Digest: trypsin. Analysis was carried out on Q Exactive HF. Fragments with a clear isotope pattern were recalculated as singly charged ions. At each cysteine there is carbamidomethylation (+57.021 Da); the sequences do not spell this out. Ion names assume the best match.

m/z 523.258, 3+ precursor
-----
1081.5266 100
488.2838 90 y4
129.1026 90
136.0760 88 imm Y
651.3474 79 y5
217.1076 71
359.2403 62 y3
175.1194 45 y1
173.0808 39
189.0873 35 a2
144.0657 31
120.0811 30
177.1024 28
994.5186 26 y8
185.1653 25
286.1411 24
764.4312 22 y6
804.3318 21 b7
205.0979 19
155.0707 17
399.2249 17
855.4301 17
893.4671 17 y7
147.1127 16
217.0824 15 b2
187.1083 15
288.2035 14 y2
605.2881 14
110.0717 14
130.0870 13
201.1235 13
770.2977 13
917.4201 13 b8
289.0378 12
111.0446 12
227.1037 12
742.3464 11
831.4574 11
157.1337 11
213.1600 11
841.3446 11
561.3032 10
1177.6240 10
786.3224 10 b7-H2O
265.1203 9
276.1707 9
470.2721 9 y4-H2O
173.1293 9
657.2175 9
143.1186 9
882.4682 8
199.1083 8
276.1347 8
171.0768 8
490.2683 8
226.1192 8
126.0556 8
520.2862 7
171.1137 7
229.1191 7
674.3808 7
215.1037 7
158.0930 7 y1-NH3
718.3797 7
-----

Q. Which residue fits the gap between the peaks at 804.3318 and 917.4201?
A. A residue mass of 113.0841, that of leucine or isoleucine (L/I), matches the observed gap of 113.0883.

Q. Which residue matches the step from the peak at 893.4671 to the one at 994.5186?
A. The residue matching the gap of 101.0515 is threonine (T), residue mass 101.0477.

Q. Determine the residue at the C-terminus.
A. Arginine [R].

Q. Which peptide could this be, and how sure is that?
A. DTNDKTELYEALR
How sure: 0.99

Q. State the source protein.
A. Uncharacterized protein (SMACR_02856, A0A8S8ZPR3), residues 205 to 217.

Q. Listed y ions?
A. y1, y2, y3, y4, y5, y6, y7 and y8.